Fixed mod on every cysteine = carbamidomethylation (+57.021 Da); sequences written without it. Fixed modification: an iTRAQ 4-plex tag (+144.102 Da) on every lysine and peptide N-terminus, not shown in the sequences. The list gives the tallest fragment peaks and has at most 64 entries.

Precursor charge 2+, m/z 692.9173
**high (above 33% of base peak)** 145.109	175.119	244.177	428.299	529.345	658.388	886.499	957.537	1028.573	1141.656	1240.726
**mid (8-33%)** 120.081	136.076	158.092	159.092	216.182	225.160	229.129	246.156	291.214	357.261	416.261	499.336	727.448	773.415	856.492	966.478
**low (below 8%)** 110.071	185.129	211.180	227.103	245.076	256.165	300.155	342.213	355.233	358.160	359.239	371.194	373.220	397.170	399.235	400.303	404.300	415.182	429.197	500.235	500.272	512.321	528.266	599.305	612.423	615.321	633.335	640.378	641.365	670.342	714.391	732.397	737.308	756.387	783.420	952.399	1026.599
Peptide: VLAALDELGLAR, 99%
Mods: only the fixed ones | Chemical formula: C59[13C]3H109N16[15N]O18 | Monoisotopic mass: 1383.8207 Da | Error: -0.5 ppm | Explained intensity: 78% | Backbone bonds with an ion: 11 of 11 | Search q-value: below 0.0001 | Protein: Steryl-sulfatase (Sts, P50427) | Position in protein: 330-341 | Protein's organism: Mus musculus | Precursor neutral mass: 1383.820 Da | Order not fixed by the main ion series: none
Peak labels: 1141.66 y11, 1028.57 y10, 658.39 y6, 145.11 intact tag, 957.54 y9, 244.18 b1, 175.12 y1, 428.30 b3, 886.50 y8, 529.35 y5, 499.34 b4, 773.42 y7, 216.18 a1, 357.26 b2, 727.45 b6, 856.49 b7, 416.26 y4, 229.13 y2-NH3, 246.16 y2, 158.09 y1-NH3, 640.38 y6-H2O, 415.18 int DELG, 300.16 int ALD, 185.13 int LA, 399.24 y4-NH3, 256.17 int LAA, 400.30 a3, 358.16 int LDE, 612.42 b5, 371.19 int AALD, 429.20 int ALDE, 756.39 y7-NH3, 355.23 int LGLA, 1026.60 b9, 359.24 y3, 512.32 y5-NH3, 245.08 int DE, 342.21 y3-NH3, 641.37 y6-NH3

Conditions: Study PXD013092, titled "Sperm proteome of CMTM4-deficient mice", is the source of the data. The sample is from Mus musculus. The sample: material: sperm; itraq mix: Cmtm4 knockout and wild type. For digestion, trypsin was used. Instrument | Q Exactive.